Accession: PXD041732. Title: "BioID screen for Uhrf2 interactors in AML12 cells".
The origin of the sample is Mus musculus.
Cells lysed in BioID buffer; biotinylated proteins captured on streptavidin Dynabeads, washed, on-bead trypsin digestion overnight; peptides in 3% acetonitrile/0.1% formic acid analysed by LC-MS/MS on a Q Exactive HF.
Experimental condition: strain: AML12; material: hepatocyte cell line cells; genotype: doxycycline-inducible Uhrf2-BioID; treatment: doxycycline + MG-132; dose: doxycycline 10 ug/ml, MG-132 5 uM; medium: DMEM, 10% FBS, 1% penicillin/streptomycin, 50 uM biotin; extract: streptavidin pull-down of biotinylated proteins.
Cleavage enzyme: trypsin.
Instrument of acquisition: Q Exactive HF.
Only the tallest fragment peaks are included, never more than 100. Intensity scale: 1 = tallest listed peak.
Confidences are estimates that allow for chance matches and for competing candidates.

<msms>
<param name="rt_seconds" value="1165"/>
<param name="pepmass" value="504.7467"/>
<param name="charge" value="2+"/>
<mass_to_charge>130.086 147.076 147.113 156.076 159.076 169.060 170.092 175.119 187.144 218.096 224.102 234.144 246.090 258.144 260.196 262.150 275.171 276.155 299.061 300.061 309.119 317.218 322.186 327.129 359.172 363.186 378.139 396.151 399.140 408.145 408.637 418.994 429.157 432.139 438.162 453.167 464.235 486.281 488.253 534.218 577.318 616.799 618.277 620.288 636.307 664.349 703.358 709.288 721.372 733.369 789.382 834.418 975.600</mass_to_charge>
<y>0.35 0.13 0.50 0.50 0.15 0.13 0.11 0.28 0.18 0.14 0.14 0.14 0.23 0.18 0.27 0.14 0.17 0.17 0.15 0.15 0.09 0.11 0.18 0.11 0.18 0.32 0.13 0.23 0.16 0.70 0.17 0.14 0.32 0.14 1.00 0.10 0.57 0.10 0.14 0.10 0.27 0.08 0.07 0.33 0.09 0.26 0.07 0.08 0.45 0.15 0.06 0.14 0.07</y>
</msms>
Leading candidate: EGTGSITSEK
Estimated probability: 99%
PTMs: none
Chemical formula: C40H69N11O19
Theoretical neutral mass: 1007.4771 Da
Precursor mass error: +1.7 ppm
Intensity explained: 31%
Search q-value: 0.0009
Neutral mass: 1007.479 Da
Order taken from the database: E1-T3
Matched peaks: 147.113 y1, 276.155 y2, 363.186 y3, 464.235 y4, 577.318 y5, 664.349 y6, 721.372 y7, 130.086 y1-NH3, 258.144 y2-H2O, 703.358 y7-H2O, 169.060 b2-H2O, 327.129 b4-H2O, 159.076 a2
Likely co-fragmented peptide: SSTLTDEGAK, 2+, precursor 504.75. Ions: 275.171 y3, 620.288 y6, 733.369 y7, 834.418 y8